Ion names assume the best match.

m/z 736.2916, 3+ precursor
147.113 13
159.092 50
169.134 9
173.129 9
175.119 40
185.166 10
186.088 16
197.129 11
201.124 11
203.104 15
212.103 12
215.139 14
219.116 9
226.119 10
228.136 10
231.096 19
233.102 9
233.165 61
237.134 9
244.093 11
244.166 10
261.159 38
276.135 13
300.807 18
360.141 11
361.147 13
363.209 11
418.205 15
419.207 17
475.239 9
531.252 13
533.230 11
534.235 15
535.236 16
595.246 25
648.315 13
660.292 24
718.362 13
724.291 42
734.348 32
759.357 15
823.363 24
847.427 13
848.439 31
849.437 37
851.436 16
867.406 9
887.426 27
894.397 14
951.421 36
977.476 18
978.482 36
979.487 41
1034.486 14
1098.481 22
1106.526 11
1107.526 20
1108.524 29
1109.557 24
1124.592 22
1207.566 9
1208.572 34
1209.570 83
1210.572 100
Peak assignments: y1 +R (175.119), y5 (595.246), y6 +E (724.291), y7 +V (823.363), y8 +A (894.397), y9 +G (951.421), y10 +F (1098.481), b2 +DQ (244.093), y5-64 (531.252), y6-64 (660.292), y7-64 (759.357), y9-64 (887.426), y10-64 (1034.486), immonium W (159.092)
Peptide: DQGSC(cam)GSC(cam)WAFGAVEAM(ox)SDR
Estimated confidence: strong, 90%
Precursor error: +0.7 ppm; Backbone bonds with an ion: 8 of 19

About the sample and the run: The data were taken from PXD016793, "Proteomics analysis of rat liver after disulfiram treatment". The biological material was derived from Rattus norvegicus. Liver homogenized in sodium deoxycholate buffer, reduced/alkylated (TCEP, chloroacetamide), trypsin digested, SDB-RPS StageTip cleanup; nanoLC C18 120 min gradient, Q Exactive HF-X DDA top20 HCD positive mode; MaxQuant LFQ. The sample: strain: Sprague-Dawley; material: liver; treatment: none (standard diet alone); dose: 0 mg/kg body weight; medium: standard diet; time: 12 weeks. Protein cleavage by trypsin. Fragmentation technique: HCD.